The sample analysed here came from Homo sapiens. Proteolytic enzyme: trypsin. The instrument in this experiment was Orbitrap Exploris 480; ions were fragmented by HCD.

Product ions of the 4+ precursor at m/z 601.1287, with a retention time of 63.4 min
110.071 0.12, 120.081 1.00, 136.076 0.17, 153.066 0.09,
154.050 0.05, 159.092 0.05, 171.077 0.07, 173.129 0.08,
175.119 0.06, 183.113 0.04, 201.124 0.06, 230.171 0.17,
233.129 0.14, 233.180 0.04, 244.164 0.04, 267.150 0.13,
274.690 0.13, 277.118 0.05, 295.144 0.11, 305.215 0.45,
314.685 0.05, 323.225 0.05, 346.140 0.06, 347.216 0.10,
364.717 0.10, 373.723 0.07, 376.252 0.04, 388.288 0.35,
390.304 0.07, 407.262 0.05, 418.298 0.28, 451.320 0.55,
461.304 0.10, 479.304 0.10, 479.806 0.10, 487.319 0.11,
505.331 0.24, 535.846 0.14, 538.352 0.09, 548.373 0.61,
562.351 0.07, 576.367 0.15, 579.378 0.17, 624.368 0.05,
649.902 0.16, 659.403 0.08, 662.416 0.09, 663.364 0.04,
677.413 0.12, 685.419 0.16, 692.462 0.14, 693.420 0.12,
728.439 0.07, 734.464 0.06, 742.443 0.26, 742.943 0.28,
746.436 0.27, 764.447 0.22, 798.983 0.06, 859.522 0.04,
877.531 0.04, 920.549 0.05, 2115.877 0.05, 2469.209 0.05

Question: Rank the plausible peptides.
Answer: [+304.2071]-YGK[+304.2071]LEVANLLLQK[+304.2071] (firm, 99%)

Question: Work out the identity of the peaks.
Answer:
| m/z | ion |
|---|---|
| 451.320 | y1 |
| 579.378 | y2 |
| 692.462 | y3 |
| 479.304 | b3^2+ |
| 535.846 | b4^2+ |
| 649.902 | b6^2+ |
| 685.419 | b7^2+ |
| 742.443 | b8^2+ |
| 798.983 | b9^2+ |
| 562.351 | y2-NH3 |
| 136.076 | immonium Y |
| 305.215 | intact tag |
| 479.806 | b3^2+ iso1 |
| 742.943 | b8^2+ iso1 |